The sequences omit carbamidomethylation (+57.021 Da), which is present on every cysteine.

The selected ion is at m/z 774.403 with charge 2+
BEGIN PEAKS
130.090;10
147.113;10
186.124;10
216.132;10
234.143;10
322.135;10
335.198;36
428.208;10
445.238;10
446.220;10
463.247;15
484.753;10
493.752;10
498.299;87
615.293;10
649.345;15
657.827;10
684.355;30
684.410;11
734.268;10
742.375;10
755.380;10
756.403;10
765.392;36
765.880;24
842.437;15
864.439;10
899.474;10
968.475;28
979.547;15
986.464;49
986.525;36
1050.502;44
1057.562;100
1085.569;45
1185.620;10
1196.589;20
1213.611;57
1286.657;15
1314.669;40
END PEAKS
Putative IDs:
#1 RLLDGEASGSVQTSK 0.99
PTMs: none
Chemical formula: C63H110N20O25
Calculated monoisotopic mass: 1546.7951 Da
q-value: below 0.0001
Residues the ladder does not order: R1-D4, G5-E6, A7-S8
Ion assignments:
y1: 147.11
y2-18: 216.13
y2: 234.14
y3: 335.20
y4-18: 445.24
y4-17: 446.22
y4: 463.25
b10(2+): 493.75
b4: 498.30
y6: 649.35
b13(2+): 657.83
b6: 684.36
p-18(2+): 765.39
p-17(2+): 765.88
b8: 842.44
y9: 864.44
b9: 899.47
b10-18: 968.48
y11: 1050.50
a11: 1057.56
b11: 1085.57
a12: 1185.62
b12-17: 1196.59
b12: 1213.61
a13: 1286.66
b13: 1314.67

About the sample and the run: The origin of the sample is Cyprinus carpio. Sample conditions: material: skin mucus; treatment: Ichthyophthirius multifiliis exposure by cohabitation; time: 9 days post-exposure; group: exposed 9 days. Proteins were subjected to digestion with trypsin. The measurements were made on TripleTOF 5600.